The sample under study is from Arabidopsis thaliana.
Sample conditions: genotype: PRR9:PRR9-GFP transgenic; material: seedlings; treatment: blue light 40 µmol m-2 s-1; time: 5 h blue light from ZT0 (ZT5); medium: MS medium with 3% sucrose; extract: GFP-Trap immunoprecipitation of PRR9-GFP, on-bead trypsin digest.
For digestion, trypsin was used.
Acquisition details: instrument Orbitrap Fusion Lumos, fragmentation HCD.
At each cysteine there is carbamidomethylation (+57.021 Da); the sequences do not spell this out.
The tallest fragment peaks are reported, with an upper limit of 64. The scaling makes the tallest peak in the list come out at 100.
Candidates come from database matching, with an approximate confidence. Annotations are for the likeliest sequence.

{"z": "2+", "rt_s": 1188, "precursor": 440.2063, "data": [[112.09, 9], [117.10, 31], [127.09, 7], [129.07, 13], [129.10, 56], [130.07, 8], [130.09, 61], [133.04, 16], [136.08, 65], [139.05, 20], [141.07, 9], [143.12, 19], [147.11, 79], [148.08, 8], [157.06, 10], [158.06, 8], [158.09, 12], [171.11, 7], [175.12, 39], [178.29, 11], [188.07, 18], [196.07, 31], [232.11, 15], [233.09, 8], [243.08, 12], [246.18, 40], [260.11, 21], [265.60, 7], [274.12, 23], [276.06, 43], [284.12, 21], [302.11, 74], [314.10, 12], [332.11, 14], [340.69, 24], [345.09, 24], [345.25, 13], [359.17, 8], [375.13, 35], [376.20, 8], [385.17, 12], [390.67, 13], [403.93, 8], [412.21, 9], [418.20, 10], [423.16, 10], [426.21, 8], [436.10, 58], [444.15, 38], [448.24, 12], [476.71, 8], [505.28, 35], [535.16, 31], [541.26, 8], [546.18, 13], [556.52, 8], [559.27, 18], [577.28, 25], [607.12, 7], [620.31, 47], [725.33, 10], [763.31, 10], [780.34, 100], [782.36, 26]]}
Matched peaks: 129.10 -> y1-18; 130.09 -> y1-17; 133.04 -> Imm-C(cam); 147.11 -> y1; 232.11 -> a2; 246.18 -> y2; 260.11 -> b2; 345.25 -> y3; 375.13 -> b3; 390.67 -> y6^2; 436.10 -> int. CDC; 505.28 -> y4; 535.16 -> b4; 620.31 -> y5; 763.31 -> y6-17; 780.34 -> y6
Proposed sequence: VCDCVVK [confident, 99%]
Precursor mass error: -1.1 ppm
Explained intensity: 43%
Bonds covered: 6 of 6
Order not fixed by the main ion series: none